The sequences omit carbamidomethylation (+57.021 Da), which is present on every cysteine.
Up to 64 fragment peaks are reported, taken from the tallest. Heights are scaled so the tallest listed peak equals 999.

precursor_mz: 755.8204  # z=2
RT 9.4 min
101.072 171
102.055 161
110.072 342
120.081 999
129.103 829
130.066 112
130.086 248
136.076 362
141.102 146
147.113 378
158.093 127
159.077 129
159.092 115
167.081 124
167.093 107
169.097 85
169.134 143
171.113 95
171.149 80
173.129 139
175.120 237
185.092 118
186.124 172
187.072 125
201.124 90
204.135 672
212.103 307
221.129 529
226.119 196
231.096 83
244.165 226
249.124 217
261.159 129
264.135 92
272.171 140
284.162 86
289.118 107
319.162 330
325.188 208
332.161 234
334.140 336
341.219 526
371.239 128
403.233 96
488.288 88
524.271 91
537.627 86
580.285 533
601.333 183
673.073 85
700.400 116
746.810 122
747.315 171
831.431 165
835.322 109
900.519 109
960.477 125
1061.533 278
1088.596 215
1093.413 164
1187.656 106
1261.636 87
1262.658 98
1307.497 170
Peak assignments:
147.113 y1
204.135 y2
319.162 y3
186.124 b2
835.322 b8
1093.413 b10
1307.497 b12
129.103 y1-18
130.086 y1-17
169.097 b2-17
746.810 precursor-18(2+)
747.315 precursor-17(2+)
102.055 imm(E)
Call: KGTGECSDEEVDGK
Confidence: 90%
Mods: only the fixed ones; Chemical formula: C58H95N17O28S; Theoretical neutral mass: 1509.6253 Da; Error: +0.6 ppm; Backbone bonds with an ion: 6 of 13; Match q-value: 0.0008; Protein's organism: Pteropus alecto

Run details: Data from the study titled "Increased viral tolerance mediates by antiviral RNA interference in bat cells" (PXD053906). The sample is from Pteropus alecto. Recorded for this sample: strain: PaKi (bat kidney cell line); material: cell lysate immunoprecipitate; treatment: Sindbis virus (SINV-GFP) infection; dose: MOI 0.5; time: 24 h post infection; extract: J2 anti-dsRNA antibody pull-down. Protein cleavage by trypsin. Fragmentation was carried out by HCD, with Q Exactive HF as the instrument.